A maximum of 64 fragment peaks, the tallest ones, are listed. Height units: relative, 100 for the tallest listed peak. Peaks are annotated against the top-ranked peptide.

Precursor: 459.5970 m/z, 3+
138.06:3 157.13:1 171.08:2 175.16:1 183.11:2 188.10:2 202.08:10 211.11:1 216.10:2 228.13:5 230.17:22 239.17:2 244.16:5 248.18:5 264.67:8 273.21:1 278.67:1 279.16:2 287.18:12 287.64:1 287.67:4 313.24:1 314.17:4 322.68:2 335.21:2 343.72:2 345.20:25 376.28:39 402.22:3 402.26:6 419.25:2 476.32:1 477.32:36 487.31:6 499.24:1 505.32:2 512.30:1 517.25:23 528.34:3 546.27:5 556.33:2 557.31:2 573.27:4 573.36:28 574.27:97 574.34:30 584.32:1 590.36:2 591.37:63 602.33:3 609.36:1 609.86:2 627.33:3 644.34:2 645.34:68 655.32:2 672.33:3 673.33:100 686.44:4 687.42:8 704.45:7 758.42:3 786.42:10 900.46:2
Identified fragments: y1 +K[TMT6plex] (376.28), y2 +T (477.32), y2²⁺ (239.17), y3 +N (591.37), y4 +I (704.45), b1 +[TMT6plex]-N[Deamidated] (345.20), b2 +G (402.22), b3 +D (517.25), b4 +G (574.27), b5 +V (673.33), b6 +I (786.42), b7 +N (900.46), y3-H2O (573.36), y3-NH3 (574.34), y3-H2O²⁺ (287.18), y3-NH3²⁺ (287.67), y4-H2O (686.44), y4-NH3 (687.42), y4-H2O²⁺ (343.72), b3-H2O (499.24), b5-H2O (655.32), a4 (546.27), a5 (645.34), a6 (758.42), internal-NT-CO (188.10), internal-NT (216.10), internal-IN (228.13), cleaved tag (230.17)
Top candidate: [TMT6plex]-N[Deamidated]GDGVINTK[TMT6plex]
Assignment confidence: high, 99%
Modifications: a TMT 6/10/11-plex tag on the N-terminus, deamidation on N1 and a TMT 6/10/11-plex tag on K9
Chemical formula: C53[13C]8H103N13[15N]2O20
Calculated mass: 1375.7713 Da
Error: -1.5 ppm
Share of listed intensity explained: 86%
Bonds covered: 8 of 8
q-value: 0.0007
Observed mass: 1375.769 Da

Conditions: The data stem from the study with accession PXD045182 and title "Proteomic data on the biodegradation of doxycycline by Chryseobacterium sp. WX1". The sample derives from Chryseobacterium sp. P567. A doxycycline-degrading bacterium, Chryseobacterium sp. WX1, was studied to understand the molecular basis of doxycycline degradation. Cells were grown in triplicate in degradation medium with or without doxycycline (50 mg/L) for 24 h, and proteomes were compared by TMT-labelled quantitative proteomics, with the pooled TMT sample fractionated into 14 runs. Sample details: strain: WX1; material: cells; time: 24 h; medium: doxycycline degradation medium. The sample was digested using trypsin. MS/MS on Orbitrap Exploris 480, fragmentation by HCD.